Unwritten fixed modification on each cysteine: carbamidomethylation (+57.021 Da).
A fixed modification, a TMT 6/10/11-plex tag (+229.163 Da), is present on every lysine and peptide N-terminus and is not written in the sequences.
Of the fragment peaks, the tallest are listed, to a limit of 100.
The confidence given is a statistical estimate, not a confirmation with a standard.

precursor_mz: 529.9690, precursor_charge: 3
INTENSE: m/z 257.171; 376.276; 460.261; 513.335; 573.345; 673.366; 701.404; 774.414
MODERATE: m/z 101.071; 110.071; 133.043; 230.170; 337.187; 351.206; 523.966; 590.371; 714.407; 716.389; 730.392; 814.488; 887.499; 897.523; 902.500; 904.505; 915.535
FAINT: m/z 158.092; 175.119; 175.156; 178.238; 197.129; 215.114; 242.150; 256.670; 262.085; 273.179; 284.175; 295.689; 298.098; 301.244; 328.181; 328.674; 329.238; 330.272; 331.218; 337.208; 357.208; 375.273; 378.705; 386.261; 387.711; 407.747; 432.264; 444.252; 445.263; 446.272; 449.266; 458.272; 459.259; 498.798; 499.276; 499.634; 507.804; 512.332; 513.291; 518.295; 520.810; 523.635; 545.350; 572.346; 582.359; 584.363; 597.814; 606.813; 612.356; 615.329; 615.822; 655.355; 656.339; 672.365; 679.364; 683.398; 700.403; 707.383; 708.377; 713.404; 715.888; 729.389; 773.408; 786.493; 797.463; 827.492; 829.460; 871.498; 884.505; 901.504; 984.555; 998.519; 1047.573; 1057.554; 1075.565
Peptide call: TEIQLTCHK (firm, 99%)
Mods: only the fixed ones; Calculated mass: 1586.8856 Da; Precursor error: -0.3 ppm; Cleavages seen: 8 of 8; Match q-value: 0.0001; From protein: Synaptophysin like 1 (SYPL1, A0ABI7XC66); Residues: 142-150
Assignments: imm. Q at 101.07; imm. H at 110.07; imm. C(cam) at 133.04; tag ion at 230.17; internal-IQ at 242.15; y2++ at 257.17; internal-TC at 262.09; internal-CH at 298.10; y3-NH3++ at 328.67; b1 at 331.22; y3++ at 337.19; y1 at 376.28; y4-H2O++ at 378.71; y4++ at 387.71; a2 at 432.26; y5++ at 444.25; b2 at 460.26; y6-H2O++ at 499.28; y2 at 513.34; p-H2O+++ at 523.97; a3 at 545.35; b3 at 573.35; b8-H2O++ at 597.81; b8++ at 606.81; y3-H2O at 655.36; y3-NH3 at 656.34; y3 at 673.37; b4-H2O at 683.40; b4 at 701.40; y4 at 774.41; a5 at 786.49; b5-NH3 at 797.46; b5 at 814.49; y5 at 887.50; b6-H2O at 897.52; b6 at 915.54; a7 at 1047.57; b7-H2O at 1057.55; b7 at 1075.57

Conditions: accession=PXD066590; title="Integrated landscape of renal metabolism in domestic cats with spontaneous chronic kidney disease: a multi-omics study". Sample organism: Felis catus. Sample conditions: material: kidney medulla. Proteins were proteolysed with trypsin. Instrument | Orbitrap Fusion Lumos.